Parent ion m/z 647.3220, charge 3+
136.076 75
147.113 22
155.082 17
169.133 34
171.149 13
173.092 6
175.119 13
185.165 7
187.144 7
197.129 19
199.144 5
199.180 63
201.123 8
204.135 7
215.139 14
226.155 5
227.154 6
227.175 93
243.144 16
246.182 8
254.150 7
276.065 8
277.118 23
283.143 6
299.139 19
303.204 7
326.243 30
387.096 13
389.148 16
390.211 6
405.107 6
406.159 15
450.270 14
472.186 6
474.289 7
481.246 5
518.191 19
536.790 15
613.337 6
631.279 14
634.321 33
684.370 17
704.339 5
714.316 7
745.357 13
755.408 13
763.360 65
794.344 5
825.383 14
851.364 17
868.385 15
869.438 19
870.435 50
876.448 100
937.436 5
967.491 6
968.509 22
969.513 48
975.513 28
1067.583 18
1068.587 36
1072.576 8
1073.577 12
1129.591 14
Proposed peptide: (carb)-AKFEEYGPVIEC(cam)DIVK
Match probability: 99%
Alternative assignments: -
Modifications: carbamylation on the N-terminus and carbamidomethylation on C12; Mass error: +2.3 ppm; Bonds covered: 11 of 15; Measured neutral mass: 1938.944 Da
Peak assignments: 136.076 is imm Y, 147.113 is y1, 243.144 is b2, 246.182 is y2, 254.150 is internal GPV, 387.096 is internal EC(cam)D-H2O, 389.148 is internal C(cam)DI, 390.211 is b3, 405.107 is internal EC(cam)D, 406.159 is internal FEE, 474.289 is y4, 518.191 is internal IEC(cam)D, 536.790 is y9^2, 631.279 is b5-NH3, 634.321 is y5, 714.316 is internal PVIEC(cam)D, 745.357 is y6-H2O, 763.360 is y6, 794.344 is b6-NH3, 851.364 is b7-NH3, 868.385 is b7, 876.448 is y7, 975.513 is y8, 1072.576 is y9, 1129.591 is y10

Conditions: The analysed material came from Homo sapiens. Proteins were cut into peptides with trypsin. The fragmentation method was HCD.